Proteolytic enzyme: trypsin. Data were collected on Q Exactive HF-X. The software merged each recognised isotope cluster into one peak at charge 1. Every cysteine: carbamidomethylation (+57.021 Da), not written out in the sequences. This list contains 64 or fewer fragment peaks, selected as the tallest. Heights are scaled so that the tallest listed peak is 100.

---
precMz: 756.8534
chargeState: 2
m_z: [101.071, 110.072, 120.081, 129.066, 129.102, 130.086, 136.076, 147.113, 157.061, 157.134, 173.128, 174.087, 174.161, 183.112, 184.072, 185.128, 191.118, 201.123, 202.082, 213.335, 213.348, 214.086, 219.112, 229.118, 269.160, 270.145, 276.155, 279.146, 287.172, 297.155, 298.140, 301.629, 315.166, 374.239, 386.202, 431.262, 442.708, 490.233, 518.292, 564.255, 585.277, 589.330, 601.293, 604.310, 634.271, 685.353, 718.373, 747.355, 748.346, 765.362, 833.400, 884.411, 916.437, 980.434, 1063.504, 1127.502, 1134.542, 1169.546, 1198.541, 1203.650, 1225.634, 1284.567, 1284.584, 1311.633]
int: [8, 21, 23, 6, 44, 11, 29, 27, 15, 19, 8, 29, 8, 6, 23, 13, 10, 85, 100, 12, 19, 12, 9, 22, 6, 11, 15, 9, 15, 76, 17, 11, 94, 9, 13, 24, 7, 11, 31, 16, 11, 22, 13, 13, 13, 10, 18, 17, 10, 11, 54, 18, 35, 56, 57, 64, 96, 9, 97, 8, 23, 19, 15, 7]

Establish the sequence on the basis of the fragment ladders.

Taking the precursor at m/z 756.8534 with its charge of 2+, we get a neutral mass of 1511.692 Da.

Starting from water plus a proton (19.018), the y series reads from the C-terminus:
y1 147.113: +128.095 = K
y3 374.239: +227.126 = maybe A + R, or L/I + N, or Q + V; order not shown
y4 431.262: +57.023 = G
y5 518.292: +87.030 = S
y6 589.330: +71.038 = A
y7 718.373: +129.043 = E
y8 833.400: +115.027 = D
y9 980.434: +147.034 = M(+15.99)
y10 1127.502: +147.068 = F
y11 1198.541: +71.039 = A
y12 1311.633: +113.092 = L/I
What is left from the last y ion to MH+: 201.07 = maybe N + S; order not shown

b ions: N-terminus first, starting mass one proton (1.007):
b2 202.082: +201.075 = maybe N + S; order not shown
b3 315.166: +113.084 = L/I
b4 386.202: +71.036 = A

From these steps alone: <201.075>LAFM[Oxidation]DEASG<227.126>K. L stands for leucine or isoleucine, which have the same mass.

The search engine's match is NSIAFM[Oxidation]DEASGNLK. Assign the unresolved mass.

201.075 Da is NS, whose residues add up to 201.075.
227.126 Da is NL, whose residues add up to 227.127.
Whole peptide: calculated 1511.693 Da, measured 1511.692.

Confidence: 99%
Fragment ions:
mz,ion
120.081,Imm-F
129.102,y1-H2O
130.086,y1-NH3
147.113,y1
157.134,int IA-CO
173.128,int SI-CO
174.087,a2
183.112,int SI-H2O
184.072,b2-H2O
185.128,int IA
191.118,int AF-CO
201.123,int SI
202.082,b2
219.112,int AF
287.172,a3
297.155,b3-H2O
298.140,b3-NH3
315.166,b3
374.239,y3
386.202,b4
431.262,y4
518.292,y5
564.255,y10²⁺
589.330,y6
718.373,y7
748.346,parent-NH3²⁺
833.400,y8
916.437,y9-CH4SO
980.434,y9
1063.504,y10-CH4SO
1127.502,y10
1134.542,y11-CH4SO
1198.541,y11
1311.633,y12